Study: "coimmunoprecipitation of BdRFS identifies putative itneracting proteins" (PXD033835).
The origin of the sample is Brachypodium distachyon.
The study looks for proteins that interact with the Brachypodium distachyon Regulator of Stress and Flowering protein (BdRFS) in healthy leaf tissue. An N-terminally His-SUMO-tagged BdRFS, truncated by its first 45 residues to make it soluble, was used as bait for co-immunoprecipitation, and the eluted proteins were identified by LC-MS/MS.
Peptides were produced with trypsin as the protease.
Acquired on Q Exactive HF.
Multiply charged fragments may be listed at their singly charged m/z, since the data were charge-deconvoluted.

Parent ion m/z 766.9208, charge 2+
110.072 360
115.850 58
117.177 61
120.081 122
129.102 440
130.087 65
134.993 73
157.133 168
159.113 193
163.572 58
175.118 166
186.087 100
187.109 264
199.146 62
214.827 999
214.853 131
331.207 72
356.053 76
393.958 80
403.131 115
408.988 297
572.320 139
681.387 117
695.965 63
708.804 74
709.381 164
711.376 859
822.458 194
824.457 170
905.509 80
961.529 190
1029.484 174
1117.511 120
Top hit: [Gln->pyro-Glu]-QLPIHHIPGPEGVR (prob. 0.90)
Elemental formula: C70H109N21O18
Intensity explained: 37%
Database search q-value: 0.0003
Species: Brachypodium distachyon
Neutral mass: 1531.827 Da
Order not shown by the fragments: Q1-H5, P8-E11, G12-V13
Peak labels:
| m/z | ion |
|---|---|
| 175.12 | y1 |
| 331.21 | y3 |
| 711.38 | y7 |
| 824.46 | y8 |
| 961.53 | y9 |
| 572.32 | b5 |
| 709.38 | b6 |
| 822.46 | b7 |
| 110.07 | immonium H |